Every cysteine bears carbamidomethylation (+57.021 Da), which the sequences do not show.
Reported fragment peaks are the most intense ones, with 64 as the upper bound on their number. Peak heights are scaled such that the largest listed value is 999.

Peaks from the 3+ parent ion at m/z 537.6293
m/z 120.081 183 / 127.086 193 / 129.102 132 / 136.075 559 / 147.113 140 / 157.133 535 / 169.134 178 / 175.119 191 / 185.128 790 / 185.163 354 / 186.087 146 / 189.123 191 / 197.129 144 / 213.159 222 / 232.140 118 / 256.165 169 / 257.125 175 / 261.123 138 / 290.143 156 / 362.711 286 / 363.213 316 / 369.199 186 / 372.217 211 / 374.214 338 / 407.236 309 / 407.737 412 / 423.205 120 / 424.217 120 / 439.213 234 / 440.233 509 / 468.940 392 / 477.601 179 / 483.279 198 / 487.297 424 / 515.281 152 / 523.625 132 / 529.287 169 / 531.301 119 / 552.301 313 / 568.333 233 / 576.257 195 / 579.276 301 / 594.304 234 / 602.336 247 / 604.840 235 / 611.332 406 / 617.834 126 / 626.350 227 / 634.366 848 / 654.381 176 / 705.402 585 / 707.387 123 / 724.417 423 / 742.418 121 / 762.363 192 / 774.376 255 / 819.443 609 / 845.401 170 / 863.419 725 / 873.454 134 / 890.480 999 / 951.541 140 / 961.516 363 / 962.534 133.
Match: YPVNSVNILK[Carbamyl]AHGR
Probability correct: 90%
Modified residues: carbamylation on K10
Formula: C71H115N23O20
Theoretical neutral mass: 1609.8689 Da
Mass error: -1.7 ppm
Source protein: T-complex protein 1 subunit alpha (TCP1, P17987)
Protein positions: 190-203
Neutral mass: 1609.866 Da
Residues whose order the peaks leave open: Y1-P2, N4-V6
Fragment matches: 136.075 = imm Y, 175.119 = y1, 232.140 = y2, 261.123 = b2, 362.711 = y6²⁺, 369.199 = y3, 423.205 = y4-NH3, 440.233 = y4, 594.304 = y5-NH3, 611.332 = y5, 617.834 = y11-NH3²⁺, 626.350 = y11²⁺, 707.387 = y6-NH3, 724.417 = y6, 774.376 = b7, 951.541 = y8

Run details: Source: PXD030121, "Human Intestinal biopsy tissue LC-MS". Sample source (organism): Homo sapiens. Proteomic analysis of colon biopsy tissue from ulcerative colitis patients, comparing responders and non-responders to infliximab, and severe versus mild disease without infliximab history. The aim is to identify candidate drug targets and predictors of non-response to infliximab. Biopsy ground in liquid nitrogen, TCA/acetone precipitation, urea solubilisation, reduction/alkylation, trypsin digestion; EASY-nLC 1200 nanoflow LC, Orbitrap Exploris 480, label-free. Experimental condition: material: colon biopsy tissue; clinical group: severe ulcerative colitis; treatment: none (no infliximab history). Proteolytic enzyme: trypsin. Fragmentation by HCD; spectra measured on Orbitrap Exploris 480.